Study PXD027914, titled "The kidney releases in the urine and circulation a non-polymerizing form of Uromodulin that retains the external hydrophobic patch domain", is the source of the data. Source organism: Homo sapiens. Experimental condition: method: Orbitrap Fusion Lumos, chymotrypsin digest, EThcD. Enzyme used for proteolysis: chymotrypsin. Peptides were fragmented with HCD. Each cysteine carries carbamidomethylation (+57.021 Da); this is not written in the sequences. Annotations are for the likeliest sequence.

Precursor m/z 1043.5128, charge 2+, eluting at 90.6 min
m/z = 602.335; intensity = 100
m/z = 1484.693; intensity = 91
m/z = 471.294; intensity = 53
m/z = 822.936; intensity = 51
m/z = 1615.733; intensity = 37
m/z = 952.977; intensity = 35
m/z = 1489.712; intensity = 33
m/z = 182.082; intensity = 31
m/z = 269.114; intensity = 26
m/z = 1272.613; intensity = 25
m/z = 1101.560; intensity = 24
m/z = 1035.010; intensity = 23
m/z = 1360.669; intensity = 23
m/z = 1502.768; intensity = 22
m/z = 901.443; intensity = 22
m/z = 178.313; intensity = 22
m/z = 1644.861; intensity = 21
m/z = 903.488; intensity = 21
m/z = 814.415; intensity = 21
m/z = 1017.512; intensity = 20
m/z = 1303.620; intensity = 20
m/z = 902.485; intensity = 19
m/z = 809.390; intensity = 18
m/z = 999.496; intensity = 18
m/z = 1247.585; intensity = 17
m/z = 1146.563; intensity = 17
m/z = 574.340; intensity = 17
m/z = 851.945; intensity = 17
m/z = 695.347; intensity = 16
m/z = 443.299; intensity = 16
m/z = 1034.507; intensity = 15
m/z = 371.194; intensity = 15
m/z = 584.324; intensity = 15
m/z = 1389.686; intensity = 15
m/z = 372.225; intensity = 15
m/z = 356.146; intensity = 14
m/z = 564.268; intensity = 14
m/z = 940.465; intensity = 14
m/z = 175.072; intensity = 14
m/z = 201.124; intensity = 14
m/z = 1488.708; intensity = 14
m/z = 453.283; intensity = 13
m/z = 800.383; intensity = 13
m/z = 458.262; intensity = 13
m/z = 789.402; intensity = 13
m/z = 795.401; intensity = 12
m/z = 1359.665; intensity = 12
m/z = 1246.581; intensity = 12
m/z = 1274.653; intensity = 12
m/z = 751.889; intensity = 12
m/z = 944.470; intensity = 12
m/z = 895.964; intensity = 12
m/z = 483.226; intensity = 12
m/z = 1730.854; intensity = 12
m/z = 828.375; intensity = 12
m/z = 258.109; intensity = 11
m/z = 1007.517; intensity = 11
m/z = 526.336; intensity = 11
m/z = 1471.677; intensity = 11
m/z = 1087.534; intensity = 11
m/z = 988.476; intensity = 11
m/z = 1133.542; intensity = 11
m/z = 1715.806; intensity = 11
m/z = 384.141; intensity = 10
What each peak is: y(1) +Y (182.08), y(3) +SD (384.14), y(8) (940.47), y(9) +F (1087.53), y(11) +GQ (1272.61), y(13) +PD (1484.69), y(14) +M (1615.73), b(4) (372.23), b(5) +V (471.29), b(6) +M (602.34), b(8) +PD (814.42), b(10) +GQ (999.50), b(11) +F (1146.56), b(12) +K (1274.65), b(13) +D (1389.69), b(13)²⁺ (695.35), b(14) +I (1502.77), b(14)²⁺ (751.89), b(15)²⁺ +S (795.40), b(16)²⁺ +L (851.95), b(18)²⁺ +SD (952.98), b(5)-H2O (453.28), b(6)-H2O (584.32), b(18)-NH3²⁺ (944.47), a(5) (443.30), a(6) (574.34), prec-H2O²⁺ (1034.51), prec-NH3²⁺ (1035.01), internal-IS (201.12)
Interpretation: KATAVMPDGQFKDISLSDY
Estimated probability: 99%
PTMs: none
Mass error: +1.0 ppm
Backbone bonds with an ion: 12 of 18
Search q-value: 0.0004
Protein match: Peroxiredoxin-1 (PRDX1, Q06830)
Organism: Homo sapiens